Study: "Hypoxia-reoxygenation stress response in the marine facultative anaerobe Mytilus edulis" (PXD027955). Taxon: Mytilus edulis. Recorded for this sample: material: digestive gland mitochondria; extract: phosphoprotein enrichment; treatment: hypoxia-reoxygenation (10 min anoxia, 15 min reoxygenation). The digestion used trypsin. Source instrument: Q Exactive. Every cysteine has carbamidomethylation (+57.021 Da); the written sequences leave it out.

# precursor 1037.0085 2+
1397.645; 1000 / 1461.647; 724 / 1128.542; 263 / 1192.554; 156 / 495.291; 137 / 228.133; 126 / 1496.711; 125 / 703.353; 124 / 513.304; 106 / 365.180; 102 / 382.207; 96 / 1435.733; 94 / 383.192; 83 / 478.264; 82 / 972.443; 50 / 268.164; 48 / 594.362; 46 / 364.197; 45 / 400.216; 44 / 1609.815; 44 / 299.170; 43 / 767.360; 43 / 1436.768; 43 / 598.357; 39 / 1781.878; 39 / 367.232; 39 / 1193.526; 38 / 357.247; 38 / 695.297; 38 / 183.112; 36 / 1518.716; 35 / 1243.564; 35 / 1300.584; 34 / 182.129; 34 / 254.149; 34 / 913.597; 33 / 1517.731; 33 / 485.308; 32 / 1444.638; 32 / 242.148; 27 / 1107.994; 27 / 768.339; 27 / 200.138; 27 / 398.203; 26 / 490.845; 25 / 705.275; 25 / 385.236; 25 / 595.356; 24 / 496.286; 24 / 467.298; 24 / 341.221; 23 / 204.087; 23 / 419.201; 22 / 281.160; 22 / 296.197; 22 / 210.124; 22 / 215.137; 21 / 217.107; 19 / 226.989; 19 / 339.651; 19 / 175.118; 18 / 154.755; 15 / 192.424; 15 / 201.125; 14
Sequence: QVATLVPGDGVGPDMM(+15.99)NSLR - 50% / QVATLVPGDGVGPDM(+15.99)MNSLR - 40%
Too few site-determining ions to place the modification firmly.
Annotation under the best match: 175.118 [y1], 200.138 [a2], 210.124 [b2-H2O], 228.133 [b2], 254.149 [internal VPG], 281.160 [b3-H2O], 299.170 [b3], 367.232 [internal LVPG], 382.207 [b4-H2O], 383.192 [b4-NH3], 400.216 [b4], 485.308 [a5], 495.291 [b5-H2O], 496.286 [b5-NH3], 513.304 [b5], 594.362 [b6-H2O], 595.356 [b6-NH3], 703.353 [y6-CH4SO], 767.360 [y6], 1128.542 [y11-CH4SO], 1192.554 [y11], 1243.564 [y12-CH4SO], 1397.645 [y14-CH4SO], 1444.638 [y14-NH3], 1461.647 [y14], 1496.711 [y15-CH4SO], 1781.878 [y18-CH4SO]